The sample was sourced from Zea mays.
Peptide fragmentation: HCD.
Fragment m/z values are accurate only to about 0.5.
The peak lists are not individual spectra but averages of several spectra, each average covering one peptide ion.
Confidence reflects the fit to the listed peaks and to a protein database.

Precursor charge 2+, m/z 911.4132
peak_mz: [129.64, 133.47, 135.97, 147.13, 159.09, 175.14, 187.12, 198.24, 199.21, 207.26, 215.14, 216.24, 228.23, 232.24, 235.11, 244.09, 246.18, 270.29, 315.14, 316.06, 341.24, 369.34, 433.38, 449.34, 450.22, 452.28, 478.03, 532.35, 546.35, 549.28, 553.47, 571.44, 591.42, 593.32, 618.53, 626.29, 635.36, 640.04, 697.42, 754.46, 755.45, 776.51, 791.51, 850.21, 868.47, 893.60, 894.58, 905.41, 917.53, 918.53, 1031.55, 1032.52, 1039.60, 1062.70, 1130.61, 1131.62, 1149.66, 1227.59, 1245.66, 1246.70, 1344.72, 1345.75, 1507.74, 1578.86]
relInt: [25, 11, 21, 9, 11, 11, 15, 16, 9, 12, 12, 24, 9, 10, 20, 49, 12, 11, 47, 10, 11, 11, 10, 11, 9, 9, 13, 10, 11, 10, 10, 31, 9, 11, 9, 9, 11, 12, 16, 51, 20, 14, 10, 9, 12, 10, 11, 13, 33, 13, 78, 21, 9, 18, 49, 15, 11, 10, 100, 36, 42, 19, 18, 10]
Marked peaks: 175.14 (y1 +R) | 232.24 (y2 +G) | 452.28 (y4 +GY) | 553.47 (y5 +T) | 697.42 (y7 +GS) | 754.46 (y8 +G) | 917.53 (y9 +Y) | 1031.55 (y10 +N) | 1130.61 (y11 +V) | 1245.66 (y12 +D) | 1344.72 (y13 +V) | 1507.74 (y14 +Y) | 1578.86 (y15 +A) | 244.09 (b2 +GW) | 315.14 (b3 +A) | 791.51 (b7) | 905.41 (b8 +N) | 215.14 (y2-17) | 1227.59 (y12-18) | 216.24 (a2) | 549.28 (a5) | 159.09 (Imm-W) | 755.45 (y8+i) | 918.53 (y9+i) | 1032.52 (y10+i) | 1131.62 (y11+i) | 1246.70 (y12+i) | 1345.75 (y13+i)
Best hit: GWAYVDVNYGGSTGYGR
Certainty: 99%
PTMs: none; Elemental formula: C82H112N22O26; Intensity explained: 62%; Order not shown by the fragments: G1-W2, G11-S12, G14-Y15